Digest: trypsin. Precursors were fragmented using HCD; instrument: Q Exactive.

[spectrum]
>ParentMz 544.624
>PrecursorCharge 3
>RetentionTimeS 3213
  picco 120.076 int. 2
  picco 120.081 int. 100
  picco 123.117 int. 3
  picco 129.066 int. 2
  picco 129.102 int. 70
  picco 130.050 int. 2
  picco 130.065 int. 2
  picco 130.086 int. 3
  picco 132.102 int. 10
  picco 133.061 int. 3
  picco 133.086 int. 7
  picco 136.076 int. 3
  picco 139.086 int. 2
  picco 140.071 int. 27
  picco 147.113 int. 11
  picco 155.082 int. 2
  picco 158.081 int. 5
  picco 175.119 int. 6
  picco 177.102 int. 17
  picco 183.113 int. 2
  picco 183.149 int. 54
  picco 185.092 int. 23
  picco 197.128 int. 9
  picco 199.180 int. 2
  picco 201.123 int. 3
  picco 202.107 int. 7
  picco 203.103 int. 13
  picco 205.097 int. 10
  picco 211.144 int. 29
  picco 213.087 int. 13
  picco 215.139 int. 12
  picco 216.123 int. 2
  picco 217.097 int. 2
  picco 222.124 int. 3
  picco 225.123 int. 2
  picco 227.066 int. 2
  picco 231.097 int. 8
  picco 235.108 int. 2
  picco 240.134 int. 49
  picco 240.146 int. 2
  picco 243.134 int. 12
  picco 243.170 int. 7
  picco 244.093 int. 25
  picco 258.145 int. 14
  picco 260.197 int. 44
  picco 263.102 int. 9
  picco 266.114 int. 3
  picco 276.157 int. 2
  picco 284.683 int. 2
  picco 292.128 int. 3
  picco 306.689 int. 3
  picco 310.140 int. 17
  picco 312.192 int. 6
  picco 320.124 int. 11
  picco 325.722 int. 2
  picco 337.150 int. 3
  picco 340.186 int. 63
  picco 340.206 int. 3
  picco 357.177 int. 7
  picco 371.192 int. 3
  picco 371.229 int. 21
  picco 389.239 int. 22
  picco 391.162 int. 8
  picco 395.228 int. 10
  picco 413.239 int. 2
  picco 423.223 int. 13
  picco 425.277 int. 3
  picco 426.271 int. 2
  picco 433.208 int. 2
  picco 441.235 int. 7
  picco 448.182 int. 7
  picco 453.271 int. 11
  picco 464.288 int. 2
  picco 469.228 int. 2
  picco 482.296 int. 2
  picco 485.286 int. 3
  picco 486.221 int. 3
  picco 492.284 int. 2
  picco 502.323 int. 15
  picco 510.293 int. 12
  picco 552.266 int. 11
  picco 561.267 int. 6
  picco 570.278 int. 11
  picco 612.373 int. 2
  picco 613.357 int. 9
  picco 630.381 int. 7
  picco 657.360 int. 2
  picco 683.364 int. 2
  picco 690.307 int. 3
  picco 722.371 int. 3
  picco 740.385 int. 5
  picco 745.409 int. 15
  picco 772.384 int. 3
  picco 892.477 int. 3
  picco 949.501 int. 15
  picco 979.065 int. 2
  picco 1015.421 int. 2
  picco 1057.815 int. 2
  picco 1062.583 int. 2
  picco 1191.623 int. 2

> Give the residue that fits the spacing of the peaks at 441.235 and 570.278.
Gap 129.043: glutamate (E), residue mass 129.043.

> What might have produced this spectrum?
ETPIELGFDQIEKI
Probability: 99%

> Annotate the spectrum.
imm. F 120.081
y1 132.102
a2 203.103
b2-18 213.087
b2 231.097
y2-17 243.170
y2 260.197
y5-18(2+) 306.689
b3-18 310.140
TPI internal 312.192
GFD internal 320.124
PIE internal 340.186
DQI internal 357.177
QIE internal 371.192
y3-18 371.229
y3 389.239
FDQ internal 391.162
a4 413.239
b4-18 423.223
LGFD internal 433.208
b4 441.235
GFDQ internal 448.182
PIEL internal 453.271
DQIE internal 486.221
y4 502.323
PIELG internal 510.293
b5-18 552.266
b5 570.278
y5-18 612.373
y5-17 613.357
y5 630.381
PIELGF internal 657.360
b6 683.364
b7-18 722.371
b7 740.385
y6 745.409
y7 892.477
y8 949.501
y9 1062.583
y10 1191.623